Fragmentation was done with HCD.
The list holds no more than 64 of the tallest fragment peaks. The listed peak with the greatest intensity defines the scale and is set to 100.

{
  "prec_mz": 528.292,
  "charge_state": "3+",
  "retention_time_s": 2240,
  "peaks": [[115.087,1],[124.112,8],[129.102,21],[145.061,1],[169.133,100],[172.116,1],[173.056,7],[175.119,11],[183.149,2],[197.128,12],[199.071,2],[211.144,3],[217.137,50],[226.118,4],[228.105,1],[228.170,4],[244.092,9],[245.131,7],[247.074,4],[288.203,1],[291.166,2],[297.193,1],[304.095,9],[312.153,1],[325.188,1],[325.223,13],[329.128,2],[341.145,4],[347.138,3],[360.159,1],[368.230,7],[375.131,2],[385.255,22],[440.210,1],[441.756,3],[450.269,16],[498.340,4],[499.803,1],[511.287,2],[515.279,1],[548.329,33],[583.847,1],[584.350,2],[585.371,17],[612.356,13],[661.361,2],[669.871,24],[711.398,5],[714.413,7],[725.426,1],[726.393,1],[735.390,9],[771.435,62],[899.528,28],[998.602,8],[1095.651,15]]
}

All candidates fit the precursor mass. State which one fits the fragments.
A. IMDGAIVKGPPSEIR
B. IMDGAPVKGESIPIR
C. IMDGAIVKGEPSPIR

IMDGAPVKGESIPIR, choice B. b and y ions matched: 10 for A, 19 for B and 11 for C.

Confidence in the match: 99%
Explained peaks: 145.061 internal-DG-CO, 169.133 internal-PV-CO, 173.056 internal-DG, 175.119 y1, 183.149 internal-IP-CO, 197.128 internal-PV, 211.144 internal-IP, 217.137 a2, 226.118 internal-GAP, 228.170 internal-VK, 244.092 internal-DGA, 245.131 b2, 247.074 internal-MD, 288.203 y2, 304.095 internal-MDG, 325.188 internal-GAPV, 325.223 internal-PVK, 341.145 internal-DGAP, 360.159 b3, 368.230 y3-NH3, 375.131 internal-MDGA, 385.255 y3, 441.756 y8-NH3^2, 450.269 y8^2, 498.340 y4, 499.803 y9^2, 511.287 internal-PVKGE, 548.329 y10^2, 583.847 y11^2, 585.371 y5, 612.356 y12^2, 661.361 y13-NH3^2, 669.871 y13^2, 714.413 y6, 726.393 y14-H2O^2, 735.390 y14^2, 771.435 y7, 899.528 y8, 998.602 y9, 1095.651 y10